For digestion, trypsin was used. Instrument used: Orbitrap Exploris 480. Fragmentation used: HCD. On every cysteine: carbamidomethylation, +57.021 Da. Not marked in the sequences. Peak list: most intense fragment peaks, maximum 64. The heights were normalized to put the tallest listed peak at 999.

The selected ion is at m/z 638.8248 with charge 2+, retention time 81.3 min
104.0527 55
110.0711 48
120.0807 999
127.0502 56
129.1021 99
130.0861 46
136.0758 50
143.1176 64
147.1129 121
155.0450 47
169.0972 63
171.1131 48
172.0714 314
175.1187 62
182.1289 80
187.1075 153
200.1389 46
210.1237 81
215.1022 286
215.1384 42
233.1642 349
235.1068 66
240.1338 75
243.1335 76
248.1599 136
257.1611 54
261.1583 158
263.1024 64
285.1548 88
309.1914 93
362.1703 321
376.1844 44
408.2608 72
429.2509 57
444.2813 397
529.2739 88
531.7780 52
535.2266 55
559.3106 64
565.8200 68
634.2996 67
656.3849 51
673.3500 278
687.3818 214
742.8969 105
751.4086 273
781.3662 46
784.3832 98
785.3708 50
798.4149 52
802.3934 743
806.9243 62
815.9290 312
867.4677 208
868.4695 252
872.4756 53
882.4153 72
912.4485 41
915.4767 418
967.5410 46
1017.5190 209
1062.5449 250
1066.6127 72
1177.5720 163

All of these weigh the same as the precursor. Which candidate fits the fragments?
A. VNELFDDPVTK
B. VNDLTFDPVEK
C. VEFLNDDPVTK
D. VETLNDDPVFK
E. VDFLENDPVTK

Candidate E, VDFLENDPVTK. Matched ions (b and y): 5 for A, 2 for B, 6 for C, 2 for D and 12 for E.

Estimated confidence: near certain
Peak assignments:
* 147.1129 = y1 +K
* 248.1599 = y2 +T
* 444.2813 = y4 +PV
* 559.3106 = y5 +D
* 673.3500 = y6 +N
* 802.3934 = y7 +E
* 915.4767 = y8 +L
* 1062.5449 = y9 +F
* 531.7780 = y9^2
* 1177.5720 = y10 +D
* 215.1022 = b2 +VD
* 362.1703 = b3 +F
* 129.1021 = y1-18
* 130.0861 = y1-17
* 784.3832 = y7-18
* 785.3708 = y7-17
* 187.1075 = a2
* 215.1384 = int LE-28
* 233.1642 = int FL-28
* 235.1068 = int DF-28
* 243.1335 = int LE
* 261.1583 = int FL
* 263.1024 = int DF
* 376.1844 = int DFL
* 120.0807 = imm F
Probably co-isolated: GTSDDKGQLMTFVEACR, 3+, precursor 638.96. Ions: y1 175.1187, y4 535.2266, y5 634.2996, y6 781.3662, y7 882.4153